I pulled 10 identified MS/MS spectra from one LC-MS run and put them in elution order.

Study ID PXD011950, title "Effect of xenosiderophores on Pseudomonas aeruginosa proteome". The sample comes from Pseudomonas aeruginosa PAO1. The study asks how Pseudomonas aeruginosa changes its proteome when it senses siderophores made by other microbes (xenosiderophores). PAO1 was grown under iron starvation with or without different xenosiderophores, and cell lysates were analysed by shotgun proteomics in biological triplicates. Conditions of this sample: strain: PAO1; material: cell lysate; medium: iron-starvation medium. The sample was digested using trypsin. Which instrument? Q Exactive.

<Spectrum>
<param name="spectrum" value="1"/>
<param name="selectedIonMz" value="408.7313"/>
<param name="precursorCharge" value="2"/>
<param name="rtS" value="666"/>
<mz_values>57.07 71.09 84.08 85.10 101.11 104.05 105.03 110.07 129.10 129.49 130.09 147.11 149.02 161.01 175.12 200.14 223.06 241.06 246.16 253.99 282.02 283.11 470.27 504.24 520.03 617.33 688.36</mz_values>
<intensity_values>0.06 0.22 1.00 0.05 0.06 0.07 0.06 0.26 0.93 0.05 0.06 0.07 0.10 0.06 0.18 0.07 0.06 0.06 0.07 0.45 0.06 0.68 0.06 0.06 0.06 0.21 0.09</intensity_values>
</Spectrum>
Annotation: 175.12 y1 +R, 246.16 y2 +A, 504.24 y4 +EE, 617.33 y5 +I, 688.36 y6 +A, 200.14 b2 +KA, 101.11 a1, 84.08 immonium K-NH3
Proposed sequence: KAIEEAR 0.90
Stretches of unproven order: none

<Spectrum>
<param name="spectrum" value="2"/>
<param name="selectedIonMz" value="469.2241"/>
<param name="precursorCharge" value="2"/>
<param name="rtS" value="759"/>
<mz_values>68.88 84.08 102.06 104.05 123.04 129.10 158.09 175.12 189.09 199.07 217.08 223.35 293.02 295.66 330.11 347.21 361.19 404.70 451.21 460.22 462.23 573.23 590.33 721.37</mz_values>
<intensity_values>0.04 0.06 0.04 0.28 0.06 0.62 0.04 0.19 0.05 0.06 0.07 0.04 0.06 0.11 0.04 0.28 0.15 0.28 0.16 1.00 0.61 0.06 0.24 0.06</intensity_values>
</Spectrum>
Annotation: 175.12 y1 +R, 347.21 y3 +TA, 462.23 y4 +D, 590.33 y5 +K, 295.66 y5²⁺, 721.37 y6 +M, 361.19 y6²⁺, 404.70 y7²⁺ +S, 217.08 b2 +ES, 158.09 y1-NH3, 199.07 b2-H2O, 330.11 b3-H2O, 573.23 b5-H2O, 102.06 a1, 189.09 a2, 460.22 prec-H2O²⁺, 84.08 immonium K-NH3, 104.05 immonium M
Proposed sequence: ESMKDTAR 0.99
Stretches of unproven order: T6-A7

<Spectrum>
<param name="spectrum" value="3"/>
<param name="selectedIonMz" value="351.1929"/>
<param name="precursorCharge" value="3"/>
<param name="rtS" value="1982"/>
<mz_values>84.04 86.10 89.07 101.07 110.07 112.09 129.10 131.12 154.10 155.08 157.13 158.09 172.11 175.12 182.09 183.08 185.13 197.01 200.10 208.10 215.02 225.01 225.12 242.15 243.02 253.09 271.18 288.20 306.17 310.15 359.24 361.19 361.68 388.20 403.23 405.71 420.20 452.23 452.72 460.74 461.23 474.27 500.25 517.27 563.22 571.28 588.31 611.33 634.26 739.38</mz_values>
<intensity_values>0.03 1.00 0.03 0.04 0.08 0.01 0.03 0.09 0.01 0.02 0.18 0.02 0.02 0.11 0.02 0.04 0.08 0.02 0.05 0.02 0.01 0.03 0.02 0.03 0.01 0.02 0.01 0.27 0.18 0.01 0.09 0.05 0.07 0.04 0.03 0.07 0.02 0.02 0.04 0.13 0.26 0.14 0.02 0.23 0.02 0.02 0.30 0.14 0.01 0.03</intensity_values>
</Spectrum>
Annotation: 175.12 y1 +R, 288.20 y2 +L, 359.24 y3 +A, 474.27 y4 +D, 611.33 y5 +H, 306.17 y5²⁺, 739.38 y6 +Q, 405.71 y7²⁺ +A, 242.15 b2 +LQ, 158.09 y1-NH3, 271.18 y2-NH3, 361.19 y6-H2O²⁺, 361.68 y6-NH3²⁺, 460.74 y8-H2O²⁺, 461.23 y8-NH3²⁺, 225.12 b2-NH3, 157.13 internal AL-CO, 172.11 internal QA-CO, 185.13 internal AL, 200.10 internal QA, 253.09 internal HD, 84.04 immonium Q-NH3, 86.10 immonium L/I, 101.07 immonium Q, 110.07 immonium H, 112.09 immonium R-NH3
Proposed sequence: LQAQHDALR 0.99
Stretches of unproven order: L1-Q2

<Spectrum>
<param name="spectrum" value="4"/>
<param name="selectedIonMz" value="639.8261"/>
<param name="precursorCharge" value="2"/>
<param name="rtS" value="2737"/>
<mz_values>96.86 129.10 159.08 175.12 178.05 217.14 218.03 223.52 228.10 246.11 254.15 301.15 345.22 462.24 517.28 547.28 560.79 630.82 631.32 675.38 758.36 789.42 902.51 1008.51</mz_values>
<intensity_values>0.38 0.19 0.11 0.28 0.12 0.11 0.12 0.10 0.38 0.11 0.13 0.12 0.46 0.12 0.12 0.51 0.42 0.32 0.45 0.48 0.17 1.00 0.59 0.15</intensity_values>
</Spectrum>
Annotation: 175.12 y1 +R, 345.22 y3 +VA, 547.28 y5 +SD, 675.38 y6 +K, 789.42 y7 +N, 902.51 y8 +L, 517.28 y9²⁺ +M, 560.79 y10²⁺ +S, 159.08 b2 +GT, 246.11 b3 +S, 228.10 b3-H2O, 630.82 prec-H2O²⁺, 631.32 prec-NH3²⁺
Proposed sequence: GTSMLNKSDVAR 0.99
Stretches of unproven order: G1-T2, S8-D9, V10-A11

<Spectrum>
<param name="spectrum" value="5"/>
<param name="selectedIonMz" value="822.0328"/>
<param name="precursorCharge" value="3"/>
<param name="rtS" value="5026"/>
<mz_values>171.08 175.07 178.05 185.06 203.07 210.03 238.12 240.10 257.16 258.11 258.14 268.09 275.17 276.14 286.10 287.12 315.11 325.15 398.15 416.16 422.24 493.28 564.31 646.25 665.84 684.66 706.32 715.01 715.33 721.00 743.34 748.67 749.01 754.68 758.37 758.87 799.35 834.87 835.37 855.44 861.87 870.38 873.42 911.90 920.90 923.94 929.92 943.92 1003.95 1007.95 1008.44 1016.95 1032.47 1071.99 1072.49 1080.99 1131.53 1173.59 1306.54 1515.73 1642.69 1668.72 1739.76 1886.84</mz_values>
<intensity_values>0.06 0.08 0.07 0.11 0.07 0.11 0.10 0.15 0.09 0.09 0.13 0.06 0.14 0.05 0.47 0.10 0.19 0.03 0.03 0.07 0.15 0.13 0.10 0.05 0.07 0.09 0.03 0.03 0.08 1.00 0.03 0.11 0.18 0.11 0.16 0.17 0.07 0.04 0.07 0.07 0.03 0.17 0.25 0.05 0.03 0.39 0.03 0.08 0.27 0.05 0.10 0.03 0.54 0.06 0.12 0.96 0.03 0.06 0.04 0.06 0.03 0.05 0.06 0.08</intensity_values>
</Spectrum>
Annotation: 275.17 y2 +QK, 422.24 y3 +F, 493.28 y4 +A, 564.31 y5 +A, 855.44 y7 +QY, 665.84 y11²⁺, 1515.73 y13 +GQ, 758.37 y13²⁺, 873.42 y15²⁺ +TE, 923.94 y16²⁺ +T, 1003.95 y17²⁺ +C(+57.02), 1032.47 y18²⁺ +G, 1080.99 y19²⁺ +P, 721.00 y19³⁺, 754.68 y20³⁺ +T, 203.07 b2 +DS, 257.16 y2-H2O, 258.14 y2-NH3, 1071.99 y19-H2O²⁺, 1072.49 y19-NH3²⁺, 185.06 b2-H2O, 286.10 b3-H2O, 175.07 a2, 276.14 internal FQ, 315.11 internal PGC(+57.02), 416.16 internal TPGC(+57.02), 646.25 internal PGC(+57.02)TTE, 758.87 y13²⁺ isotope
Proposed sequence: DSTPGC(+57.02)TTEGQGFRDQYAAFQK 0.99
Stretches of unproven order: D1-S2, T8-E9, G10-Q11, G12-D15, Q16-Y17, Q21-K22

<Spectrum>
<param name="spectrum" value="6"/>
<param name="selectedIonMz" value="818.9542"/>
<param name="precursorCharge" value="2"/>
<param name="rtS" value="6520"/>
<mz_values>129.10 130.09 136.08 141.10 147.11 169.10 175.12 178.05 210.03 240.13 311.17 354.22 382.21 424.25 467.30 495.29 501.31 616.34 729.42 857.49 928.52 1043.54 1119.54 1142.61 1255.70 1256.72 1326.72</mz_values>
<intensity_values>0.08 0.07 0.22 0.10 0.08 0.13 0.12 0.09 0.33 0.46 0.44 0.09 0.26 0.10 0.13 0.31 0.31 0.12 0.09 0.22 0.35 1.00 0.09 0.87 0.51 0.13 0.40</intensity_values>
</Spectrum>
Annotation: 175.12 y1 +R, 501.31 y5, 616.34 y6 +D, 729.42 y7 +I, 857.49 y8 +Q, 928.52 y9 +A, 1043.54 y10 +D, 1142.61 y11 +V, 1255.70 y12 +L, 1326.72 y13 +A, 169.10 b2 +AP, 240.13 b3 +A, 311.17 b4 +A, 382.21 b5 +A, 495.29 b6 +L, 141.10 a2, 467.30 a6, 424.25 internal PAAAL
Proposed sequence: APAAALVDAQIDAAALR 0.99
Stretches of unproven order: A1-P2, A13-L16

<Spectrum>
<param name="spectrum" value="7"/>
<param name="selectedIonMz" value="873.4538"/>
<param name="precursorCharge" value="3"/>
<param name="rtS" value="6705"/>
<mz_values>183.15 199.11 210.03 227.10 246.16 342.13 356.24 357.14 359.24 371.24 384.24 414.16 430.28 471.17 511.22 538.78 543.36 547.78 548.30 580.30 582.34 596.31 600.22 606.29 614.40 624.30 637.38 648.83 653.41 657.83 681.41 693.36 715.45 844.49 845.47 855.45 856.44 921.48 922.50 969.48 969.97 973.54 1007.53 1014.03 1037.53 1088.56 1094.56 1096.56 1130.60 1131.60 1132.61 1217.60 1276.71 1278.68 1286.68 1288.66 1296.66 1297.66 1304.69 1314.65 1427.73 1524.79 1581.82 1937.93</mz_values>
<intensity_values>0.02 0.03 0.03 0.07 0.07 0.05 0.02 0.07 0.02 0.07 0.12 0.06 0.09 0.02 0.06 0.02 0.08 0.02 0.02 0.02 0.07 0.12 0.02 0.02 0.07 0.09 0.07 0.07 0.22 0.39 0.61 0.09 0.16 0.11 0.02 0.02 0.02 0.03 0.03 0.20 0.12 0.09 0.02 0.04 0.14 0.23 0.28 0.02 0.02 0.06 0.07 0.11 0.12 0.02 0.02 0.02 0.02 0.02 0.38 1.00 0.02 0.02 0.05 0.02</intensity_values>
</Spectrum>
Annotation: 246.16 y2 +AR, 359.24 y3 +I, 430.28 y4 +A, 543.36 y5 +L, 614.40 y6 +A, 715.45 y7 +T, 844.49 y8 +E, 973.54 y9 +E, 1088.56 y10 +D, 1217.60 y11 +E, 1314.65 y12 +P, 657.83 y12²⁺, 1427.73 y13 +L, 1524.79 y14 +P, 1581.82 y15 +G, 1937.93 y19, 969.48 y19²⁺, 384.24 b4, 582.34 b6 +PT, 681.41 b7 +V, 922.50 b10 +PGS, 1037.53 b11 +D, 1094.56 b12 +G, 547.78 b12²⁺, 596.31 b13²⁺ +P, 1304.69 b14 +L, 1296.66 y12-H2O, 648.83 y12-H2O²⁺, 538.78 b12-H2O²⁺, 1286.68 b14-H2O, 356.24 a4, 653.41 a7, 1276.71 a14, 199.11 internal PT, 227.10 internal PE, 342.13 internal PED, 357.14 internal PGSD, 414.16 internal PGSDG, 471.17 internal PEDE, 511.22 internal PGSDGP, 600.22 internal PEDEE, 1297.66 y12-H2O isotope
Proposed sequence: RAGVPTVPGSDGPLPEDEETALAIAR 0.99
Stretches of unproven order: R1-V4, P5-T6, P8-S10, A25-R26

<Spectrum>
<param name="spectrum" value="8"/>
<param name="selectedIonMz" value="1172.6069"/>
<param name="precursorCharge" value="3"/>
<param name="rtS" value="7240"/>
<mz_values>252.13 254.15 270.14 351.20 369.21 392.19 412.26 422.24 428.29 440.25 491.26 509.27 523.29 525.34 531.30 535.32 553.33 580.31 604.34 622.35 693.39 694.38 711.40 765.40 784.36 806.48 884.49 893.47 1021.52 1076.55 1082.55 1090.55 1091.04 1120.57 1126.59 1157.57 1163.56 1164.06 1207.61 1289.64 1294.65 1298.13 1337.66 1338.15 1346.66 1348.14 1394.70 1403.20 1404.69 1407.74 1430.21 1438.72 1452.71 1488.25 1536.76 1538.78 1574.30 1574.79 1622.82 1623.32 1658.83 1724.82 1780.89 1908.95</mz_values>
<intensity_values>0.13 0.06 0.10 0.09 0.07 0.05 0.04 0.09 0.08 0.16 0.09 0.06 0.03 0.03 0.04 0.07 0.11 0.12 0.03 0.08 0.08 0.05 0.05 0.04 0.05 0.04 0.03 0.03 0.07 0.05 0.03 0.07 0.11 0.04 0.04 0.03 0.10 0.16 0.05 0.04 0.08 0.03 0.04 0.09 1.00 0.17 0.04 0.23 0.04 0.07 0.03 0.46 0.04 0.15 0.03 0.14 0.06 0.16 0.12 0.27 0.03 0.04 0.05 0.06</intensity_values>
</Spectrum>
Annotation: 531.30 y4, 765.40 y6 +AY, 893.47 y7 +Q, 1021.52 y8 +Q, 1120.57 y9 +V, 1207.61 y10 +S, 1294.65 y11 +S, 1407.74 y12 +L, 1536.76 y13 +E, 1780.89 y15 +PF, 1908.95 y16 +Q, 1090.55 y18²⁺ +RD, 1298.13 y22²⁺, 1346.66 y23²⁺ +P, 1403.20 y24²⁺ +L, 1438.72 y25²⁺ +A, 1488.25 y26²⁺ +V, 1538.78 y27²⁺ +T, 1574.30 y28²⁺ +A, 1622.82 y29²⁺ +P, 369.21 b4, 440.25 b5 +A, 711.40 b8 +TVA, 1337.66 y23-H2O²⁺, 1338.15 y23-NH3²⁺, 1394.70 y24-NH3²⁺, 1430.21 y25-NH3²⁺, 254.15 b3-H2O, 351.20 b4-H2O, 422.24 b5-H2O, 523.29 b6-H2O, 622.35 b7-H2O, 693.39 b8-H2O, 806.48 b9-H2O, 412.26 a5, 252.13 internal PAT-H2O, 270.14 internal PAT, 553.33 internal PATVAL, 1091.04 y18²⁺ isotope, 1574.79 y28²⁺ isotope, 1623.32 y29²⁺ isotope
Proposed sequence: LSAPATVALPTAQDRDQPFELSSVQQAYWLGR 0.99
Stretches of unproven order: L1-A3, T11-D14, R15-D16, P18-F19, A27-Y28, W29-R32
Probable second peptide in the scan: TGEWFGSQYYGNAPDLMPIAK [z=2] - 428.29 y4, 884.49 y8, 1126.59 y11, 1452.71 y13, 1724.82 y16

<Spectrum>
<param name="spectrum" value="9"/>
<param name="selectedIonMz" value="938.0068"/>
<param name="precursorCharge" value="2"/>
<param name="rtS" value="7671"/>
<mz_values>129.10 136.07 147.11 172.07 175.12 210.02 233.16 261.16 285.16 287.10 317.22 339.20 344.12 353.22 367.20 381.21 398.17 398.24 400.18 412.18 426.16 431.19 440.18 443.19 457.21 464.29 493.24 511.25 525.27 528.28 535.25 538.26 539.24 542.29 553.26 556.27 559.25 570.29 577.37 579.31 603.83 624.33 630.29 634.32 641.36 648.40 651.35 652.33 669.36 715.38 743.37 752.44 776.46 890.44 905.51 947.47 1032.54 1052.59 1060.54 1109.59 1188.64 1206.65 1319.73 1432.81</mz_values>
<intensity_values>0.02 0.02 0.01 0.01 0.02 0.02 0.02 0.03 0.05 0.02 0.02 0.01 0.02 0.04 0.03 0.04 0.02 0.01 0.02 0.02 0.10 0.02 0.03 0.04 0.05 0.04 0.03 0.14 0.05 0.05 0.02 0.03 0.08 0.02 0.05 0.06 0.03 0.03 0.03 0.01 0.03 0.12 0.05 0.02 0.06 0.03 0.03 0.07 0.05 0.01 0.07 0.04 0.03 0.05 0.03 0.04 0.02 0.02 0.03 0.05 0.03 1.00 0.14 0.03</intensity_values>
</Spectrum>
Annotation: 147.11 y1 +K, 317.22 y3 +GL, 464.29 y4 +F, 577.37 y5 +L, 648.40 y6 +A, 776.46 y7 +Q, 905.51 y8 +E, 1052.59 y9 +F, 1109.59 y10 +G, 1206.65 y11 +P, 603.83 y11²⁺, 1319.73 y12 +L, 1432.81 y13 +L, 443.19 b5, 556.27 b6 +L, 669.36 b7 +L, 1188.64 y11-H2O, 426.16 b5-NH3, 538.26 b6-H2O, 539.24 b6-NH3, 651.35 b7-H2O, 652.33 b7-NH3, 129.10 a2, 528.28 a6, 641.36 a7, 172.07 internal GN, 233.16 internal LF-CO, 261.16 internal LF, 285.16 internal GNL, 287.10 internal DGN, 344.12 internal GDGN, 398.24 internal GNLL, 400.18 internal DGNL, 431.19 internal PGFE, 559.25 internal PGFEQ, 630.29 internal PGFEQA
Proposed sequence: VGDGNLLPGFEQALFGLK 0.99
Stretches of unproven order: V1-N5, G16-L17

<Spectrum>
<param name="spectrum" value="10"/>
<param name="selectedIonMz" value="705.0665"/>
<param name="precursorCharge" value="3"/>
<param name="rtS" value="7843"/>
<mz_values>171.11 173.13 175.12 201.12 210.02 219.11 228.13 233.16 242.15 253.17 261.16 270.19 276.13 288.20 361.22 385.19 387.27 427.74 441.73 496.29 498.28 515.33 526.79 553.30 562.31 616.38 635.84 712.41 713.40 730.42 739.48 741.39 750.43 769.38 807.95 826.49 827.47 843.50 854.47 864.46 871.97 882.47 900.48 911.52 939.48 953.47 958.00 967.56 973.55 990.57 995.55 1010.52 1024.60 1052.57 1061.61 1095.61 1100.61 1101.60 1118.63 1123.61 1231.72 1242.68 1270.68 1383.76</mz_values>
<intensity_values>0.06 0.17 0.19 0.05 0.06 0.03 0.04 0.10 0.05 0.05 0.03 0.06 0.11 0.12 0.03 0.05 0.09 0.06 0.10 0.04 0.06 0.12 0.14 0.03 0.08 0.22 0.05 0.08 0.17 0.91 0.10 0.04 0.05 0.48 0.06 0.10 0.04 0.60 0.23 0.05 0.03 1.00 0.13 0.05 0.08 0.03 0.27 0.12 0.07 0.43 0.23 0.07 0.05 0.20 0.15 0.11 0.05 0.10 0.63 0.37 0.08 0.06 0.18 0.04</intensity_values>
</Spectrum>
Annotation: 175.12 y1 +R, 288.20 y2 +L, 387.27 y3 +V, 515.33 y4 +Q, 616.38 y5 +T, 730.42 y6 +N, 843.50 y7 +L, 990.57 y8 +F, 1061.61 y9 +A, 1118.63 y10 +G, 1231.72 y11 +I, 270.19 b2 +IR, 496.29 b4 +PE, 769.38 b7 +SEG, 385.19 b7²⁺, 882.47 b8 +L, 441.73 b8²⁺, 995.55 b9 +I, 498.28 b9²⁺, 1052.57 b10 +G, 526.79 b10²⁺, 1123.61 b11 +A, 562.31 b11²⁺, 1270.68 b12 +F, 635.84 b12²⁺, 1383.76 b13 +L, 712.41 y6-H2O, 713.40 y6-NH3, 973.55 y8-NH3, 1100.61 y10-H2O, 1101.60 y10-NH3, 253.17 b2-NH3, 864.46 b8-H2O, 553.30 b11-H2O²⁺, 854.47 a8, 967.56 a9, 1095.61 a11, 1242.68 a12, 171.11 internal GL, 219.11 internal AF, 228.13 internal LN, 233.16 internal FL-CO, 242.15 internal IGA, 261.16 internal FL, 276.13 internal GAF
Proposed sequence: IRPESEGLIGAFLNTQVLR 0.99
Stretches of unproven order: I1-R2, P3-E4, S5-G7